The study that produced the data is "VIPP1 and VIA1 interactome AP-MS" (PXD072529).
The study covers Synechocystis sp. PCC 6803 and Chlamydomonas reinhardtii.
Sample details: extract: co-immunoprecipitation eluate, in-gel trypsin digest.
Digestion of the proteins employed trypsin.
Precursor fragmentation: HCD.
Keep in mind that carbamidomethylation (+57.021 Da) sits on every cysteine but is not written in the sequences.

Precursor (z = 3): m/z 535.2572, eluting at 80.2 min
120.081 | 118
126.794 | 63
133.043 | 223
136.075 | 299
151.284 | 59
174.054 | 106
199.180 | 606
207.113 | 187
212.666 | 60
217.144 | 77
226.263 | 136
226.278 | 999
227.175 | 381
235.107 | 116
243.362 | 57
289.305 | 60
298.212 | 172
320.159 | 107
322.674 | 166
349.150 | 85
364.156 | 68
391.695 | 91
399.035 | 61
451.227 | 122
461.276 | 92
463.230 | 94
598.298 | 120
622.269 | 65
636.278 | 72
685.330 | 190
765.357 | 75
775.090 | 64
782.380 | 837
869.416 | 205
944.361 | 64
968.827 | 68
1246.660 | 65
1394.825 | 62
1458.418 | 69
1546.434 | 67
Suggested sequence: LLAYNCSPSFNW[Trp->Kynurenin]K
How sure: high
Mods: oxidation to kynurenine on W12
Intensity explained: 62%
Bond coverage: 8 of 12
Neutral mass: 1602.750 Da
Order not fixed by the main ion series: N5-C6, N11-K13
Peaks accounted for: 120.081 [immonium F]; 133.043 [immonium C(cam)]; 136.075 [immonium Y]; 199.180 [a2]; 207.113 [internal AY-CO]; 227.175 [b2]; 235.107 [internal AY]; 298.212 [b3]; 320.159 [y2-NH3]; 349.150 [internal AYN]; 391.695 [y6^2+]; 451.227 [y3]; 461.276 [b4]; 598.298 [y4]; 636.278 [internal PSFNW[Trp->Kynurenin]]; 685.330 [y5]; 765.357 [y6-NH3]; 782.380 [y6]; 869.416 [y7]